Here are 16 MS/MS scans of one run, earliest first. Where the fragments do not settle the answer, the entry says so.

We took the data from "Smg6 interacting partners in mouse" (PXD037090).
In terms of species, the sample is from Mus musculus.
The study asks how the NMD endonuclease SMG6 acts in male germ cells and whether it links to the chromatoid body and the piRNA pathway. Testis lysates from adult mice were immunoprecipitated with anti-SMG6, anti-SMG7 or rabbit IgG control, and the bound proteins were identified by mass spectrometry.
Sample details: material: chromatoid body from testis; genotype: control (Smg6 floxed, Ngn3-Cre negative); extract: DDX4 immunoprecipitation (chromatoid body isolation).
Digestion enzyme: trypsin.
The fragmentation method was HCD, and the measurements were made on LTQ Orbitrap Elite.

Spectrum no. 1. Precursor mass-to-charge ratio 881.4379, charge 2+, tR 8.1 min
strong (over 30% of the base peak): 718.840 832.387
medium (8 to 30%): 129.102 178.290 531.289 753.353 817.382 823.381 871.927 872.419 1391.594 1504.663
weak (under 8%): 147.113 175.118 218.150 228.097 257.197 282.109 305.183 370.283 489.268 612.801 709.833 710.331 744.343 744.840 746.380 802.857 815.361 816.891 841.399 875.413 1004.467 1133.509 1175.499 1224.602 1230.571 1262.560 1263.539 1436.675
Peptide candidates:
#1 KKLEEEEEGSAPATSR via the M+1 peak, probability 0.99
Formula: C72H121N21O30 | Share of listed intensity explained: 24% | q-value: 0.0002 | Protein: Targeting protein for Xklp2 (Tpx2, A2APB8) | Organism: Mus musculus
Fragment assignments:
mz,ion
872.42,precursor-17^2
1504.66,y14
1391.59,y13
531.29,y5
871.93,precursor-18^2
1133.51,y11
746.38,y8
816.89,y15^2
1262.56,y12
875.41,y9
175.12,y1
1004.47,y10
257.20,b2
370.28,b3
1230.57,b11

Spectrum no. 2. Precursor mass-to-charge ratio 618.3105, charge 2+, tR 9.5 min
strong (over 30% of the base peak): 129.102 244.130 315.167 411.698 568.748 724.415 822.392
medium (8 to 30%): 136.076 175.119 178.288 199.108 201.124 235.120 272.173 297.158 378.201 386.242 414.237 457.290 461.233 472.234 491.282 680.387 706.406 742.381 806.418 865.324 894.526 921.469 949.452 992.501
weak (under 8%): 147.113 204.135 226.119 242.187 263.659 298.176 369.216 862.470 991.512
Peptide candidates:
#1 SGVAVPTS(ph)PKGR, probability 0.85
Formula: C49H87N16O19P | Share of listed intensity explained: 52% | Protein: Programmed cell death protein 4 (Pdcd4, Q61823) | Organism: Mus musculus
Fragment assignments:
mz,ion
724.42,y7-98
315.17,b4
822.39,y7
244.13,b3
411.70,y7^2
175.12,y1
457.29,y4
414.24,b5
386.24,a5
992.50,y9
461.23,y8^2
199.11,PT internal
297.16,b4-18
894.53,y9-98
226.12,b3-18
298.18,VPT internal
369.22,AVPT internal

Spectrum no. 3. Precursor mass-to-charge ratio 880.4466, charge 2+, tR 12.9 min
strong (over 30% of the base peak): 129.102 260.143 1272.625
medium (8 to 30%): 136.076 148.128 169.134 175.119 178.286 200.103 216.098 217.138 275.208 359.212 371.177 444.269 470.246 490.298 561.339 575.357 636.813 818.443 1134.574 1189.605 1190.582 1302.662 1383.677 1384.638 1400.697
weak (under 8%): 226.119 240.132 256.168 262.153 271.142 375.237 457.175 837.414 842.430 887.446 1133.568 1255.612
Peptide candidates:
#1 MKVQPQNDQDSILSR via the M+1 peak, probability 0.98
Formula: C72H123N23O26S | Share of listed intensity explained: 42% | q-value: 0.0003 | Protein: Tubby-related protein 2 (Tulp2, P46686) | Organism: Mus musculus
Fragment assignments:
mz,ion
1272.63,y11
260.14,b2
359.21,b3
175.12,y1
818.44,y7
575.36,y5
636.81,y11^2
1384.64,b12
470.25,b4-17
1383.68,y12-17
1400.70,y12
375.24,y3
1255.61,y11-17
226.12,QP internal
262.15,y2

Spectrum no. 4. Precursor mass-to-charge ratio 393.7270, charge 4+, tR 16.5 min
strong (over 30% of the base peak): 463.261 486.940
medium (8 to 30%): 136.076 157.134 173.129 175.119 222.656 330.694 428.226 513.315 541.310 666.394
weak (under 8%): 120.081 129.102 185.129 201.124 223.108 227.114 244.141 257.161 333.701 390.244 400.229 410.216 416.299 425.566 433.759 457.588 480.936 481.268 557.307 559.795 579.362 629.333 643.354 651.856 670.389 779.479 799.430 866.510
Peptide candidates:
#1 SRPSLYSLSYIKR via the M+2 peak, probability 0.99
Formula: C71H116N20O20 | Share of listed intensity explained: 33% | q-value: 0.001 | Protein: Ornithine decarboxylase antizyme 3 (Oaz3, Q9R109) | Organism: Mus musculus
Fragment assignments:
mz,ion
136.08,imm Y
666.39,y5
175.12,y1
428.23,b4
541.31,b5
513.32,a5
433.76,y7^2
410.22,b4-18
579.36,y4
227.11,b2-17
779.48,y6
416.30,y3
333.70,y5^2
390.24,y6^2
866.51,y7
244.14,b2
400.23,a4

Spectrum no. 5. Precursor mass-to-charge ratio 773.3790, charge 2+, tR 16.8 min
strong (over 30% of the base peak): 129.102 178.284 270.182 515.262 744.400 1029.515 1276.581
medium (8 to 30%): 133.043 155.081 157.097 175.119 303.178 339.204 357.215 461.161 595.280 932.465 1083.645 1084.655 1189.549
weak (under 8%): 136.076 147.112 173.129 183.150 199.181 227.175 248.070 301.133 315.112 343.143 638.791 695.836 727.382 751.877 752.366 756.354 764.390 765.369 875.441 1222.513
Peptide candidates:
#1 (carb)-LISC(cam)PGMPSKEQR, probability 0.85
Formula: C63H108N20O21S2 | Share of listed intensity explained: 73% | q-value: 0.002 | Protein: ATP-dependent RNA helicase DDX4 (Ddx4, Q61496) | Organism: Mus musculus
Fragment assignments:
mz,ion
1029.52,y9
744.40,y6
129.10,a1
270.18,b2
515.26,y9^2
1276.58,y11
157.10,b1
303.18,y2
175.12,y1
1189.55,y10
339.20,b3-18
932.47,y8
133.04,imm C(cam)
595.28,y10^2
155.08,PG internal
357.22,b3
248.07,SC(cam) internal
638.79,y11^2
875.44,y7
727.38,y6-17
315.11,C(cam)PG internal

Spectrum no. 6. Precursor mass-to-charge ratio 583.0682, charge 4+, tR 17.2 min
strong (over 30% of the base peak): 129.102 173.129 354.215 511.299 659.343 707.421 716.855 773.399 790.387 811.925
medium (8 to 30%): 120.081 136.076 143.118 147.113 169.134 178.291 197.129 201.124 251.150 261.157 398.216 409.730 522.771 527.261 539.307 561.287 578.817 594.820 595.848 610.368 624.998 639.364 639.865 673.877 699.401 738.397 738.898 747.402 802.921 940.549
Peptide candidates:
#1 ATVKGELIQHISSEEPVLHNK, probability 0.99
Formula: C102H169N29O33 | Share of listed intensity explained: 62% | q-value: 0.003 | Protein: L-lactate dehydrogenase (Ldhal6b, Q8BVP2) | Organism: Mus musculus
Fragment assignments:
mz,ion
173.13,TV-28 internal
354.22,y6^2
707.42,y6
511.30,y4
129.10,y1-18
811.93,b15^2
201.12,TV internal
398.22,y3
747.40,b14^2
539.31,b10^2
610.37,y5
261.16,y2
169.13,PV-28 internal
738.90,b14-18^2 iso1
738.40,b14-18^2
625.00,y16^3
251.15,HI internal
595.85,b11^2
673.88,b13-18^2
940.55,b9
639.87,b12^2 iso1
699.40,b7
561.29,y10-18^2
802.92,b15-18^2
409.73,y7-18^2
639.36,b12^2
197.13,PV internal
147.11,y1
578.82,precursor-17^4

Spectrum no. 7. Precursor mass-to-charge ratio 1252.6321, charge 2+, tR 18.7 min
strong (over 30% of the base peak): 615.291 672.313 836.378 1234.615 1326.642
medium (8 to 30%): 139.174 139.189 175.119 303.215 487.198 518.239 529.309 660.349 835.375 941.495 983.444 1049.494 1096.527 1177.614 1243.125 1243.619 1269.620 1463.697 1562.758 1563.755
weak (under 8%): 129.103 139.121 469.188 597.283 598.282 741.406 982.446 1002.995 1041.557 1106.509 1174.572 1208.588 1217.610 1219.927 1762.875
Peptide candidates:
#1 VGTLEQLAEVHGPPQSAEMPEKR via the M+1 peak, probability 0.90
Formula: C107H175N31O36S | Share of listed intensity explained: 39% | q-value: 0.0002 | Protein: FYVE and coiled-coil domain-containing protein 1 (Fyco1, Q8VDC1) | Organism: Mus musculus
Fragment assignments:
mz,ion
1326.64,y12
1269.62,y11
1463.70,y13
1243.62,precursor-17^2
175.12,y1
1177.61,b11
529.31,y4
660.35,y5
1243.13,precursor-18^2
1563.76,y14 iso1
303.22,y2
941.50,b9
1562.76,y14
741.41,b7
1762.88,y16
1217.61,b12-17
129.10,a2

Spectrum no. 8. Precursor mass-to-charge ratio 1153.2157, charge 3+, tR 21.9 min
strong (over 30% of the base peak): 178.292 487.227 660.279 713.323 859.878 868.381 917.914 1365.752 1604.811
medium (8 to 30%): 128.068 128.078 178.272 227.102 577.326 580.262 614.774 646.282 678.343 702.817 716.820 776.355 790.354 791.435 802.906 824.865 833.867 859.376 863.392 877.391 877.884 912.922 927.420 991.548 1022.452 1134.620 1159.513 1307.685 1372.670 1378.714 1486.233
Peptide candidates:
#1 ASRGDPEPPDHC(cam)LFSSVPEASTQSLLTSQSQK via the M+1 peak, probability 0.90
Formula: C145H230N42O54S | Share of listed intensity explained: 65% | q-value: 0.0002 | Protein: Mediator of DNA damage checkpoint protein 1 (Mdc1, Q5PSV9) | Organism: Mus musculus
Fragment assignments:
mz,ion
487.23,b5
1604.81,y15
713.32,b7
868.38,b16-18^2
917.91,b17-18^2
660.28,b12^2
716.82,b13^2
790.35,b14^2
678.34,y6
1022.45,b10
833.87,b15^2
824.87,b15-18^2
580.26,b11^2
802.91,y15^2
791.44,y7
991.55,y9
1159.51,b11
227.10,PE internal
1378.71,y13
877.39,b16^2
1307.69,y12
1372.67,y25^2

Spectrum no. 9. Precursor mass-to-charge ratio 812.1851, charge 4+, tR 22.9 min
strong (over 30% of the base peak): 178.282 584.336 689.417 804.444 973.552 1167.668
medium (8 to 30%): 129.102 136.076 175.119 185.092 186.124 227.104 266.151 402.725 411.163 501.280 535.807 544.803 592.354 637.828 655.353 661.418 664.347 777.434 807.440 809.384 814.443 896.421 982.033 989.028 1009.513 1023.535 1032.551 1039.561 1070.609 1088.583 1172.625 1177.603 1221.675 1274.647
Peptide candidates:
#1 DPPRLPQPPALSPTSLHSADPPPVLTMERK via the M+1 peak, probability 0.90
Formula: C144H234N40O43S | Share of listed intensity explained: 66% | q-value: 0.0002 | Protein: Piwi-like protein 2 (Piwil2, Q8CDG1) | Organism: Mus musculus
Fragment assignments:
mz,ion
1167.67,y10
689.42,PPRLPQ internal
804.44,b7
973.55,y8
584.34,y10^2
129.10,y1-18
982.03,b19^2
402.73,b7^2
535.81,y9^2
777.43,y6
185.09,a2
664.35,y5
1070.61,y9
1172.63,y22^2
1039.56,b20^2
1088.58,y20^2
266.15,PPA internal
411.16,HSAD internal
1023.54,y19-17^2
814.44,y23^3
807.44,precursor-18^4

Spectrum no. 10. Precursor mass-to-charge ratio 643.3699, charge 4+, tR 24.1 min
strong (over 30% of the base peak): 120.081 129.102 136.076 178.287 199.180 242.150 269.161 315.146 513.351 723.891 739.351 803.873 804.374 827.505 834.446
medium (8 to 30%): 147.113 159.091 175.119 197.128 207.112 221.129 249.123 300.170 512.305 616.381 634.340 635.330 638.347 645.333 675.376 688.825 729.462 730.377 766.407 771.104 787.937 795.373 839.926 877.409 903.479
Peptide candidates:
#1 LQEQLNAVHQQLQVLSQVPLRK via the M+1 peak, probability 0.60
Fragment assignments:
mz,ion
129.10,y1-18
242.15,b2
513.35,y4
827.51,y7
645.33,b11^2
147.11,y1

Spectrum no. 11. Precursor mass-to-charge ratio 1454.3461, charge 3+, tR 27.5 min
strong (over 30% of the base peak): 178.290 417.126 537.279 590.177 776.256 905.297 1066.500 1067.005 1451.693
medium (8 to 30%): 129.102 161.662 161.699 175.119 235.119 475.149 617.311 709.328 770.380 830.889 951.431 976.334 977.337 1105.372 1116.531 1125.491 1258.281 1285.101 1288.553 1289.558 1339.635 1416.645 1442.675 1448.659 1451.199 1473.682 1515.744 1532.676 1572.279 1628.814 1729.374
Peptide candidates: no peptide assigned

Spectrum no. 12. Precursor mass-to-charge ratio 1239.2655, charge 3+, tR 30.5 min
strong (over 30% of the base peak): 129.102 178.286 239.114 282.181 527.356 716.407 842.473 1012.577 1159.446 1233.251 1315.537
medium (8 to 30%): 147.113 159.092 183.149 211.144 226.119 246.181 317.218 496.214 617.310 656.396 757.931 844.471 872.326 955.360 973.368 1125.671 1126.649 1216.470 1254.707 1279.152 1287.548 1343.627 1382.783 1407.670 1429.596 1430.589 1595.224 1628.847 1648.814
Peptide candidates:
#1 HTQESC(cam)ETWGVNGETGTLVDMKELGIWEPLAVK via the M+1 peak, probability 0.95
Formula: C162H252N42O54S2 | Share of listed intensity explained: 66% | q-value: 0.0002 | Protein: T-complex protein 1 subunit gamma (Cct3, P80318) | Organism: Mus musculus
Fragment assignments:
mz,ion
527.36,y5
1233.25,precursor-17^3
1012.58,y9
129.10,y1-18
239.11,b2
1315.54,b11
1159.45,b9
282.18,PLA internal
842.47,y7
973.37,b8
872.33,b7
1254.71,y11
496.21,b4
317.22,y3
183.15,PL-28 internal
147.11,y1
159.09,imm W
1125.67,y10
211.14,PL internal
246.18,y2
656.40,y6
1287.55,a11
955.36,b8-18
1216.47,b10

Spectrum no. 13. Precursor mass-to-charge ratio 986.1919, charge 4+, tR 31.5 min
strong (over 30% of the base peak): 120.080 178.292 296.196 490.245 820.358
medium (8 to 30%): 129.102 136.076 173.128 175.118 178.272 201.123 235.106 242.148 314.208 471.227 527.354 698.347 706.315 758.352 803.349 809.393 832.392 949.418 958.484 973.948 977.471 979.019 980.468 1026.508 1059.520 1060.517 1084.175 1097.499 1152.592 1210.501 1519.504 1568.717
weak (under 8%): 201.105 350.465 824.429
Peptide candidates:
#1 LSILPMLEQVANSGSC(cam)HYQEGVNDSDFENSEPMSR via the M+1 peak, probability 0.60
Fragment assignments:
mz,ion
490.25,y4
296.20,b3-18
820.36,y7
120.08,imm F
314.21,b3
136.08,imm Y
949.42,y8
175.12,y1
706.32,y6
201.12,b2
173.13,a2
803.35,y7-17
471.23,PMLE internal

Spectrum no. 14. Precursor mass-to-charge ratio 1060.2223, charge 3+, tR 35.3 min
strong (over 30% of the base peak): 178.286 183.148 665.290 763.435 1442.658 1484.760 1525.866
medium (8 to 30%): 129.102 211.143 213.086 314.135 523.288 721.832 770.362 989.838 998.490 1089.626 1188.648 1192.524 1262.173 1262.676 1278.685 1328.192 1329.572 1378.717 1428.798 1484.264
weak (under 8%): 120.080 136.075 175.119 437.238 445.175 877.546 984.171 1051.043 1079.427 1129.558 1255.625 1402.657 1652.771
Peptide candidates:
#1 PLPDTMFC(cam)AQQIHIPPELPDILKQFTK via the M+1 peak, probability 0.90
Formula: C146H229N35O40S2 | Share of listed intensity explained: 69% | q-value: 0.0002 | Protein: Ropporin-1-like protein (Ropn1l, Q9EQ00) | Organism: Mus musculus
Fragment assignments:
mz,ion
1525.87,y13
763.44,y13^2
183.15,a2
1484.76,y25^2 iso1
211.14,b2
1089.63,y9
1484.26,y25^2
1262.68,y21^2 iso1
314.14,PDT internal
989.84,y25^3
129.10,y1-18
770.36,b13^2
213.09,PD internal
523.29,y4
1428.80,y12
1188.65,y20^2
1262.17,y21^2
1328.19,b23^2
1652.77,b14
877.55,y7
120.08,imm F
445.18,PDTM internal
437.24,IPPE internal
1255.63,b22-17^2
1402.66,b12

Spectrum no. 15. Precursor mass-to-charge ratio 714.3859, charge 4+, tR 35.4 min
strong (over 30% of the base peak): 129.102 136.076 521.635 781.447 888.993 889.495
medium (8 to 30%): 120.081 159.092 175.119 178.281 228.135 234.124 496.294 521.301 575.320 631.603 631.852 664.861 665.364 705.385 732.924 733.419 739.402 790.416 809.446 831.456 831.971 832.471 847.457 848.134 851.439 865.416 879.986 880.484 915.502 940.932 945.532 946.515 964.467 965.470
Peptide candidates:
#1 EPSPPIDEVINTPGVVDRFVEFLKR via the M+1 peak, probability 0.90
Formula: C130H205N33O39 | Share of listed intensity explained: 57% | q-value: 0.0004 | Protein: Importin subunit alpha-7 (Kpna6, O35345) | Organism: Mus musculus
Fragment assignments:
mz,ion
781.45,y13^2
889.50,y15^2 iso1
888.99,y15^2
521.64,y13^3 iso1
120.08,imm F
945.53,y16^2
832.47,y14^2 iso1
965.47,b9 iso1
521.30,y13^3
964.47,b9
831.97,y14^2
880.48,y15-17^2
733.42,y12^2 iso1
175.12,y1
732.92,y12^2
879.99,y15-18^2
847.46,y22^3

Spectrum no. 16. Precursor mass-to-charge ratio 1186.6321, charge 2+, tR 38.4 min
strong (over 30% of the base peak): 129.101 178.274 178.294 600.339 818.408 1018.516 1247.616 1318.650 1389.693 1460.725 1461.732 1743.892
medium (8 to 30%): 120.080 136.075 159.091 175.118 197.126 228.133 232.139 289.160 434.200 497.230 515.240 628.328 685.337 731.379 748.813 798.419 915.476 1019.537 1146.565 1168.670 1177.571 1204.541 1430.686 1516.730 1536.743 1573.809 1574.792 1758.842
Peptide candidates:
#1 DLSAAGIGLLAAATQSLSMPASLGR via the M+1 peak, probability 0.90
Formula: C101H175N29O34S | Share of listed intensity explained: 62%
Fragment assignments:
mz,ion
600.34,y6
1389.69,y14
1461.73,y15 iso1
1460.73,y15
1318.65,y13
1743.89,y18
1247.62,y12
818.41,y8
1018.52,y10
1573.81,y16
515.24,b6
175.12,y1
731.38,y7
1146.57,y11
232.14,y2
685.34,b8
798.42,b9
628.33,b7
1019.54,y22-18^2
497.23,b6-18
228.13,GIG internal